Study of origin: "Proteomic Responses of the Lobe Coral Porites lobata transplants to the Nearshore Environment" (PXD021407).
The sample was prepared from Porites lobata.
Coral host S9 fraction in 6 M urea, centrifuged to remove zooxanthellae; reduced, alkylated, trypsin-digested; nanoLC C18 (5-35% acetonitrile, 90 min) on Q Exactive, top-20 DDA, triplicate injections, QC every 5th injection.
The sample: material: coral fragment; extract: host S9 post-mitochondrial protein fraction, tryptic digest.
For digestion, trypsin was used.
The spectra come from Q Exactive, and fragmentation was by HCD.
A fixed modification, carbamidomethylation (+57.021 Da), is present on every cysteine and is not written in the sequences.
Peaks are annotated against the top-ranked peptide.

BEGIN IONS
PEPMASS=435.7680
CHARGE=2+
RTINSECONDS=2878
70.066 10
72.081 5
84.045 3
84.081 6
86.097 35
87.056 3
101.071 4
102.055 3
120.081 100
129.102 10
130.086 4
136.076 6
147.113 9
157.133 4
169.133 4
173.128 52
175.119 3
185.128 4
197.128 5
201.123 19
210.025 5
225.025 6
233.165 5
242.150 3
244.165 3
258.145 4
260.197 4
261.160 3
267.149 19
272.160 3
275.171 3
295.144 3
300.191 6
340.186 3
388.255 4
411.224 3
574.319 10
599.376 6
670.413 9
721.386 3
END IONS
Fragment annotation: 70.066 [imm. P]; 84.045 [imm. E-H2O]; 84.081 [imm. K-NH3]; 86.097 [imm. L/I]; 102.055 [imm. E]; 129.102 [y(1)-H2O]; 130.086 [y(1)-NH3]; 147.113 [y(1)]; 157.133 [int(IA-CO)]; 173.128 [a(2)]; 185.128 [int(IA)]; 201.123 [b(2)]; 244.165 [a(3)]; 260.197 [y(2)]; 272.160 [b(3)]; 300.191 [y(5)++]; 340.186 [int(PIE)]; 411.224 [int(APIE)]; 599.376 [y(5)]; 670.413 [y(6)]
Candidate: SIAPIELK - high, 95%
Chemical formula: C40H71N9O12 | Matched intensity: 50% | Bonds covered: 4 of 7 | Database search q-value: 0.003 | Order not fixed by the main ion series: S1-I2, P4-E6